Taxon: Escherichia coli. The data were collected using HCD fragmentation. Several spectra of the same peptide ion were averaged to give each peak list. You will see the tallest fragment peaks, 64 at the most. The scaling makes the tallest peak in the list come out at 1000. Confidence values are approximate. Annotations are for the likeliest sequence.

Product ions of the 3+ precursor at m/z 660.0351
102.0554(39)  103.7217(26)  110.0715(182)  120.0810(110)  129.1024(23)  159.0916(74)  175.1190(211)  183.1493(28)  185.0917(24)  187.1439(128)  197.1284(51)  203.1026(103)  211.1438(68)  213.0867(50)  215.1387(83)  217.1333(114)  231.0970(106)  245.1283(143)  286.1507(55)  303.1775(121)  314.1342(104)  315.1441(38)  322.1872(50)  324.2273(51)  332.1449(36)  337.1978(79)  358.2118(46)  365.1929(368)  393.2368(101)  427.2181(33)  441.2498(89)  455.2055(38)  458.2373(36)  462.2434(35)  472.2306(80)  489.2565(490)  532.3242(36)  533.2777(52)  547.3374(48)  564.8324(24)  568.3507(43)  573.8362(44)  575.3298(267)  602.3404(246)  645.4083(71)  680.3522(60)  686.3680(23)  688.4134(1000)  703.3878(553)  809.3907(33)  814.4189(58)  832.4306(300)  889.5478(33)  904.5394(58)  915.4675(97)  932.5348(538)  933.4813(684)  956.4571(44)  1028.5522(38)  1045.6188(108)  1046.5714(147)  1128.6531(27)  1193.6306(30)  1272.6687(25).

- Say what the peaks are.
  m/z 175.1190: y1 +R
m/z 303.1775: y2 +Q
m/z 489.2565: y3 +W
m/z 602.3404: y4 +I
m/z 703.3878: y5 +T
m/z 832.4306: y6 +E
m/z 933.4813: y7 +T
m/z 1046.5714: y8 +I
m/z 1193.6306: y9 +F
m/z 365.1929: b3 +(+43.01)-LAH
m/z 462.2434: b4 +P
m/z 575.3298: b5 +I
m/z 688.4134: b6 +I
m/z 393.2368: b7^2+ +P
m/z 932.5348: b8 +F
m/z 1045.6188: b9 +I
m/z 573.8362: b10^2+ +T
m/z 286.1507: y2-NH3
m/z 472.2306: y3-NH3
m/z 686.3680: y5-NH3
m/z 814.4189: y6-H2O
m/z 915.4675: y7-H2O
m/z 458.2373: y7-H2O^2+
m/z 1028.5522: y8-H2O
m/z 1272.6687: y10-H2O
m/z 1128.6531: b10-H2O
m/z 564.8324: b10-H2O^2+
m/z 129.1024: a1
m/z 337.1978: a3
m/z 547.3374: a5
m/z 904.5394: a8
m/z 183.1493: int(PI-CO)
m/z 187.1439: int(IT-CO)
m/z 197.1284: int(IT-H2O)
m/z 203.1026: int(TE-CO)
m/z 211.1438: int(PI)
m/z 213.0867: int(TE-H2O)
m/z 215.1387: int(IT)
m/z 217.1333: int(PF-CO)
m/z 231.0970: int(TE)
m/z 245.1283: int(PF)
m/z 314.1342: int(TET-H2O)
m/z 315.1441: int(WQ)
m/z 324.2273: int(PII)
m/z 332.1449: int(TET)
m/z 358.2118: int(IPF)
m/z 568.3507: int(PIIPF)
m/z 102.0554: E immonium
m/z 110.0715: H immonium
m/z 120.0810: F immonium
m/z 159.0916: W immonium

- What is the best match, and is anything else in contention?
  (+43.01)-LAHPIIPFITETIWQR (high, 99%)